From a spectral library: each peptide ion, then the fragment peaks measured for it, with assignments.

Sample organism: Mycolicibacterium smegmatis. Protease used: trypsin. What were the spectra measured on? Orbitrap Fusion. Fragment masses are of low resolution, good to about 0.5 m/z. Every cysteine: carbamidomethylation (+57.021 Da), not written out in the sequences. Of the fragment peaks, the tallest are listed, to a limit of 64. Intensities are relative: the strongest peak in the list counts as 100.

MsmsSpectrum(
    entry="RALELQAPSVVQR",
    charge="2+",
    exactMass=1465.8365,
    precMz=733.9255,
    mzs=[129.15, 130.05, 136.09, 157.11, 158.13, 159.07, 169.06, 173.13, 175.16, 183.13, 187.13, 214.10, 215.14, 228.13, 243.90, 268.22, 284.44, 286.29, 344.06, 365.89, 379.21, 385.10, 415.11, 416.42, 453.39, 470.28, 471.63, 474.57, 475.27, 480.38, 481.34, 498.36, 505.59, 545.68, 583.54, 620.74, 621.84, 678.87, 685.33, 692.19, 701.05, 702.03, 711.49, 725.56, 756.61, 782.46, 830.35, 884.54, 949.41, 980.61, 997.61, 998.61, 1013.57, 1037.75, 1038.68, 1065.62, 1136.69, 1164.76, 1239.79, 1264.79, 1292.88, 1293.87, 1310.84, 1311.83],
    intensities=[16, 6, 6, 10, 7, 8, 6, 8, 37, 8, 5, 7, 6, 9, 7, 6, 5, 13, 8, 33, 10, 7, 5, 6, 10, 9, 10, 9, 9, 71, 10, 7, 6, 5, 9, 5, 5, 8, 9, 11, 48, 14, 13, 100, 6, 14, 5, 11, 8, 5, 16, 6, 6, 13, 8, 11, 9, 11, 7, 9, 9, 7, 12, 7],
    label=["a1", "", "", "y1-H2O", "", "", "", "", "y1", "", "", "", "", "b2", "", "", "", "y2-NH3", "", "", "y7^2+", "", "", "", "b4-NH3", "b4", "", "", "", "", "", "", "", "", "b5", "", "", "", "y6", "", "", "", "b6", "", "y7", "b7", "", "y8", "", "y9-NH3", "y9", "y9 13C", "", "", "", "b10", "a11", "b11", "y11", "a12", "b12", "b12 13C", "y12", "y12 13C"]
)
Estimated confidence: 99%

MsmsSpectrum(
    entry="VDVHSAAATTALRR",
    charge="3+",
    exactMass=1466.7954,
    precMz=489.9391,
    mzs=[129.16, 130.22, 138.19, 159.11, 166.09, 169.13, 173.15, 175.14, 187.09, 199.05, 201.13, 204.23, 209.22, 215.18, 220.09, 225.18, 227.15, 230.12, 237.10, 241.12, 288.10, 296.55, 299.21, 307.32, 331.09, 352.11, 379.56, 380.20, 385.75, 412.83, 419.21, 430.42, 446.25, 457.22, 465.84, 481.27, 509.50, 528.35, 529.31, 545.26, 569.13, 577.98, 592.31, 593.33, 599.41, 627.42, 628.31, 644.02, 676.49, 685.17, 692.25, 715.38, 717.59, 735.42, 759.36, 771.58, 779.37, 787.45, 788.46, 841.50, 842.48, 861.48, 905.50, 906.69],
    intensities=[10, 3, 3, 12, 7, 5, 42, 29, 12, 4, 16, 3, 5, 12, 3, 9, 3, 6, 9, 3, 6, 7, 5, 5, 3, 4, 14, 13, 60, 7, 7, 6, 15, 10, 23, 18, 100, 12, 10, 9, 10, 33, 9, 13, 10, 7, 10, 7, 6, 10, 6, 23, 4, 5, 4, 3, 20, 3, 5, 10, 12, 4, 5, 3],
    label=["", "", "", "", "", "", "", "y1", "a2", "", "", "", "", "b2", "", "", "", "", "", "", "", "", "", "", "y2", "", "", "", "y11^3+", "", "", "y8^2+", "", "", "y9^2+", "", "y10^2+", "", "", "", "", "y11^2+", "", "", "y5-NH3", "y12^2+", "", "", "", "y13^2+", "", "", "y6", "", "", "", "", "", "y7", "", "y8-NH3", "", "", ""]
)
Estimated confidence: 99%

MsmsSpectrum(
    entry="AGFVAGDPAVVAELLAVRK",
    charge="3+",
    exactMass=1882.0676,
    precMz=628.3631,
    mzs=[120.21, 129.10, 136.13, 143.20, 157.12, 169.07, 171.06, 185.12, 186.11, 219.13, 227.93, 231.12, 247.14, 268.17, 276.08, 283.24, 284.18, 303.27, 339.18, 341.25, 347.19, 367.38, 401.13, 412.25, 413.14, 428.23, 431.38, 440.17, 446.29, 473.31, 502.72, 511.29, 512.26, 518.26, 531.42, 539.30, 586.41, 587.35, 591.42, 610.21, 614.25, 631.22, 633.68, 682.16, 691.11, 699.50, 700.36, 719.70, 730.38, 755.03, 771.45, 828.49, 829.49, 851.96, 870.66, 899.54, 900.56, 914.46, 998.70, 999.75, 1097.73, 1098.60, 1168.81, 1265.84],
    intensities=[62, 19, 8, 10, 9, 29, 14, 12, 11, 27, 10, 14, 9, 31, 56, 10, 11, 17, 11, 17, 28, 17, 9, 21, 15, 9, 9, 23, 9, 14, 8, 32, 8, 14, 9, 9, 14, 9, 9, 16, 9, 9, 100, 9, 9, 29, 15, 17, 12, 39, 9, 19, 10, 10, 12, 53, 33, 10, 70, 38, 18, 12, 11, 12],
    label=["imm. F", "b2", "", "", "", "", "", "", "", "", "", "", "", "", "b3", "", "", "y2", "", "", "a4", "", "", "", "", "b5-H2O", "", "", "b5", "y4", "", "", "", "", "", "", "y5", "", "", "", "", "", "y12^2+", "", "y13^2+", "y6", "y6 13C", "y14^2+", "", "y15^2+", "", "y7", "y7 13C", "", "", "y8", "y8 13C", "", "y9", "y9 13C", "y10", "y10 13C", "y11", "y12"]
)
Estimated confidence: 99%